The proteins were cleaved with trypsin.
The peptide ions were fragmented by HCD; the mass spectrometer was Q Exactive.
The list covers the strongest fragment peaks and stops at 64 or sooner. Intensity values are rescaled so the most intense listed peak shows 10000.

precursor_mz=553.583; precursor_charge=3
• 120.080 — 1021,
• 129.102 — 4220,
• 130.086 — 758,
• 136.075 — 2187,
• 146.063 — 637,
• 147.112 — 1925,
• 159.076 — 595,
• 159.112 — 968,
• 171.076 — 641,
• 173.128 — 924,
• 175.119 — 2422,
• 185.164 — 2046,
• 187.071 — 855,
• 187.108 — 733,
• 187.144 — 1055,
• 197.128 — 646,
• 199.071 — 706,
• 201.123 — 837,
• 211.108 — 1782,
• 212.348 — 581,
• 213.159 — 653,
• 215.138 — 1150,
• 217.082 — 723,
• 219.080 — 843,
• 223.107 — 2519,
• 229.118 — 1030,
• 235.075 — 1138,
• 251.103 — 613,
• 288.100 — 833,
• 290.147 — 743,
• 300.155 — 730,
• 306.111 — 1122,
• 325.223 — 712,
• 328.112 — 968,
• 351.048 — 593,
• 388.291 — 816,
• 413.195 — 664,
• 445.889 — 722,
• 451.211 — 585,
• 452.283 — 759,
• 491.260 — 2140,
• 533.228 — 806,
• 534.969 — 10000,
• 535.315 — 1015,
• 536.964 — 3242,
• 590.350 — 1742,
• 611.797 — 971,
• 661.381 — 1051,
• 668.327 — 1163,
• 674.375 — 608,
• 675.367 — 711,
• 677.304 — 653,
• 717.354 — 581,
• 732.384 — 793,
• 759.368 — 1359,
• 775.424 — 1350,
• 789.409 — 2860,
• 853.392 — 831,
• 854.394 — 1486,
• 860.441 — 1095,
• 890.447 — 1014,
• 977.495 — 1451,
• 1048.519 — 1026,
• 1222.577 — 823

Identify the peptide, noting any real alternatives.
M(+15.99)SAMSSASDNASDLKK - 98%

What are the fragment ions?
* 129.102 = y1-H2O
* 130.086 = y1-NH3
* 147.112 = y1
* 171.076 = b2-CH4SO
* 235.075 = b2
* 288.100 = b3-H2O
* 306.111 = b3
* 388.291 = y3
* 590.350 = y5
* 611.797 = y12^2
* 661.381 = y6
* 668.327 = y13-H2O^2
* 775.424 = y7
* 890.447 = y8
* 977.495 = y9
* 1048.519 = y10
* 1222.577 = y12

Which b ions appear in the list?
b2 and b3.

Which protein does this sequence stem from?
ATP synthase gamma chain 1, chloroplastic (ATPC1, Q01908), residues 329 to 344; it is shared, with other genes numbering 2.

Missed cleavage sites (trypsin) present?
The number of missed sites is 1: after K15.

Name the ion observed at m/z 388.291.
That's y3 at m/z 388.291, in other words the last 3 residues (LKK), charge 1+.